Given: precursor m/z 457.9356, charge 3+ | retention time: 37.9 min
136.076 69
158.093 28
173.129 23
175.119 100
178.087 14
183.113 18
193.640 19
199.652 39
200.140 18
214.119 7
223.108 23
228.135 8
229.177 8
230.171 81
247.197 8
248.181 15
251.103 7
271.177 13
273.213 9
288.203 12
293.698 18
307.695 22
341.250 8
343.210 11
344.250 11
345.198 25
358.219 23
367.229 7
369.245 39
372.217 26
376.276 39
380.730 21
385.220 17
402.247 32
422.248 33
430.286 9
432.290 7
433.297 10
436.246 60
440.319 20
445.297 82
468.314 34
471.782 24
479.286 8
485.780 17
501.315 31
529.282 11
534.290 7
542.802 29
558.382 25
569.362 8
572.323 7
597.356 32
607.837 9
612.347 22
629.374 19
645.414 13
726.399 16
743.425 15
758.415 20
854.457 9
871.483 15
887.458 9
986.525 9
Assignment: (+229.16)-RVEEQVNLR
Est. probability: 99%
Modified residues: a TMT 6/10/11-plex tag on the N-terminus | Molecular formula: C55[13C]4H103N18[15N]O18 | Share of listed intensity explained: 51% | Bonds covered: 8 of 8 | Protein's organism: Mus musculus | Order taken from the database: none
Peaks accounted for: 175.119 -> y1, 230.171 -> intact tag, 436.246 -> b5++, 468.314 -> b2-NH3, 597.356 -> b3-NH3, 402.247 -> y3, 501.315 -> y4, 542.802 -> b7++, 158.093 -> y1-NH3, 372.217 -> b4++, 307.695 -> b3++, 612.347 -> y5-NH3, 758.415 -> y6, 193.640 -> b1++, 629.374 -> y5, 200.140 -> internal-QV-CO, 385.220 -> y3-NH3, 485.780 -> b6++, 726.399 -> b4-NH3, 871.483 -> b5, 743.425 -> b4, 271.177 -> y2-NH3, 288.203 -> y2, 854.457 -> b5-NH3, 887.458 -> y7, 986.525 -> y8, 228.135 -> internal-QV, 214.119 -> internal-VN, 534.290 -> b7-NH3++

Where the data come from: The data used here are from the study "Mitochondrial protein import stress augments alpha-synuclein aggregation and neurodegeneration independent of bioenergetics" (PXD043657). The analysed material came from Mus musculus. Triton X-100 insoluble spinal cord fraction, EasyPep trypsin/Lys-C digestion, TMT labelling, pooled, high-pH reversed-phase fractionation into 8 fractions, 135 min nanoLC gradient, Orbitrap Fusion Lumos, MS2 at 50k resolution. Recorded for this sample: material: spinal cord, Triton X-100 insoluble fraction; extract: 0.5% Triton X-100 insoluble fraction. The proteins were cleaved with trypsin. The mass spectrometer used for acquisition was Orbitrap Fusion Lumos.